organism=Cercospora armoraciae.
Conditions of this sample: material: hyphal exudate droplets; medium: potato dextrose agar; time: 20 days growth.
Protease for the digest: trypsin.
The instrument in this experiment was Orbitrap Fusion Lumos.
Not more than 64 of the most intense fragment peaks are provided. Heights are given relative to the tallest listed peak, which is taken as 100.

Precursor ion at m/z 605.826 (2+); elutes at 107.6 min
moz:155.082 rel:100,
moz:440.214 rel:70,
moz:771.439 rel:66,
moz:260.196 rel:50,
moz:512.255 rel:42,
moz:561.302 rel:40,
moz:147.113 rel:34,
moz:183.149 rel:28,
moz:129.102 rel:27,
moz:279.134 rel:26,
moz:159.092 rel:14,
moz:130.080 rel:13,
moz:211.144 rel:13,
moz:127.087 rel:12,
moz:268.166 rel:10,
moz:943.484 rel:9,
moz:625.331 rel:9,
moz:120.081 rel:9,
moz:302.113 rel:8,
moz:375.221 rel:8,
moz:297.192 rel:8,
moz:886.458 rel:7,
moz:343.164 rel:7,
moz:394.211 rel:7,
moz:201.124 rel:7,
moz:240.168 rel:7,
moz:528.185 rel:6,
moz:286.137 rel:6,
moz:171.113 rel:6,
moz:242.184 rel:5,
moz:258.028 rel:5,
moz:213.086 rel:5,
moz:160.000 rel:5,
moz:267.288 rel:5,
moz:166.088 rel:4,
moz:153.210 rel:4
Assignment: PGLGDPIWDLK [99%]
Modifications: none
Explained intensity: 79%
Neutral mass: 1209.637 Da
Peaks accounted for:
moz:155.082 rel:100 ann:b2,
moz:440.214 rel:70 ann:b5,
moz:771.439 rel:66 ann:y6,
moz:260.196 rel:50 ann:y2,
moz:512.255 rel:42 ann:unassigned,
moz:561.302 rel:40 ann:y4,
moz:147.113 rel:34 ann:y1,
moz:183.149 rel:28 ann:internal PI-CO,
moz:129.102 rel:27 ann:y1-H2O,
moz:279.134 rel:26 ann:unassigned,
moz:159.092 rel:14 ann:imm(W),
moz:130.080 rel:13 ann:unassigned,
moz:211.144 rel:13 ann:internal PI,
moz:127.087 rel:12 ann:a2,
moz:268.166 rel:10 ann:b3,
moz:943.484 rel:9 ann:y8,
moz:625.331 rel:9 ann:internal PIWDL,
moz:120.081 rel:9 ann:unassigned,
moz:302.113 rel:8 ann:internal WD,
moz:375.221 rel:8 ann:y3,
moz:297.192 rel:8 ann:unassigned,
moz:886.458 rel:7 ann:y7,
moz:343.164 rel:7 ann:internal GLGD,
moz:394.211 rel:7 ann:unassigned,
moz:201.124 rel:7 ann:unassigned,
moz:240.168 rel:7 ann:a3,
moz:528.185 rel:6 ann:unassigned,
moz:286.137 rel:6 ann:internal LGD,
moz:171.113 rel:6 ann:internal GL,
moz:242.184 rel:5 ann:y2-H2O,
moz:258.028 rel:5 ann:unassigned,
moz:213.086 rel:5 ann:internal DP,
moz:160.000 rel:5 ann:unassigned,
moz:267.288 rel:5 ann:unassigned,
moz:166.088 rel:4 ann:unassigned,
moz:153.210 rel:4 ann:unassigned